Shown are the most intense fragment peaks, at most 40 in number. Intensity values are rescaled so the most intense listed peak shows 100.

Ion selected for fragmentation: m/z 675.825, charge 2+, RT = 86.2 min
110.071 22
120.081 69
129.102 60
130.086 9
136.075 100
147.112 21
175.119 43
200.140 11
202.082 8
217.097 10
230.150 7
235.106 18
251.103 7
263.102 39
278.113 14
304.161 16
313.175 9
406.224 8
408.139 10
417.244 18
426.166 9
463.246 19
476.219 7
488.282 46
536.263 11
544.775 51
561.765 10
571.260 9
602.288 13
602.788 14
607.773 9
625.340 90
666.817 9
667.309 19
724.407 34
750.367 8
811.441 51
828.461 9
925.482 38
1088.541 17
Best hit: FDYNSVHAIER
Conf.: almost certain
Runners-up: none
PTMs: none | Formula: C60H87N17O19 | Monoisotopic mass: 1349.6364 Da | Protein match: SWI/SNF complex subunit SMARCC2 (SMARCC2, Q8TAQ2) | Position in protein: 433-443 | Species: Homo sapiens
Peak annotations:
ion	m/z
immonium Y	136.075
y5	625.340
immonium F	120.081
y9 2+	544.775
y7	811.441
y4	488.282
y1	175.119
b2	263.102
y8	925.482
y6	724.407
immonium H	110.071
precursor-NH3 2+	667.309
y8 2+	463.246
y3	417.244
a2	235.106
y9	1088.541
y2	304.161
int(YN)	278.113
y10 2+ isotope	602.788
y10 2+	602.288
y9-NH3 2+	536.263
precursor-H2O 2+	666.817
y5 2+	313.175
b3	426.166
int(NS)	202.082
y7 2+	406.224

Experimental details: Sample source (organism): Homo sapiens. Recorded for this sample: strain: K562; treatment: none (nuclear proteome); extract: nuclear extract, FASP digest; method: label-free, SAX fractionation; fraction: SAX pH 8. Peptides were fragmented with HCD.